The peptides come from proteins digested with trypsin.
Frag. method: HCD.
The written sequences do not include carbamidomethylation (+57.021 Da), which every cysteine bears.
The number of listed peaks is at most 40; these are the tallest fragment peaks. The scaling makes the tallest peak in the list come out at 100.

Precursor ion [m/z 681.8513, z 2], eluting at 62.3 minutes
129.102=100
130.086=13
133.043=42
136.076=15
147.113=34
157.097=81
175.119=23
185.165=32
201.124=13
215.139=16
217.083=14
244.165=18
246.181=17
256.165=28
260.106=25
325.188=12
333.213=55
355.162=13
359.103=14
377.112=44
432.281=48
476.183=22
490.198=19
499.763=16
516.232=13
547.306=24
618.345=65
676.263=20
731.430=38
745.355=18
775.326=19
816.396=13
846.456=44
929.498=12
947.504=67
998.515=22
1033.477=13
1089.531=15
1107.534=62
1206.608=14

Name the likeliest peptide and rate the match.
1. [Carbamyl]-LVCTDIADVSVK (99%)

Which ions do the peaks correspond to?
129.10 (a1); 130.09 (y1-NH3); 133.04 (imm. C(cam)); 147.11 (y1); 157.10 (b1); 217.08 (int TD); 246.18 (y2); 256.17 (b2); 260.11 (int VC); 333.21 (y3); 359.10 (int CTD-H2O); 377.11 (int CTD); 432.28 (y4); 476.18 (int VCTD); 490.20 (int CTDI); 547.31 (y5); 618.35 (y6); 731.43 (y7); 745.36 (b6); 816.40 (b7); 846.46 (y8); 929.50 (y9-H2O); 947.50 (y9); 1089.53 (y10-H2O); 1107.53 (y10); 1206.61 (y11)

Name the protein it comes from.
mRNA cap guanine-N(7) methyltransferase (RNMT, O43148), residues 223 to 234.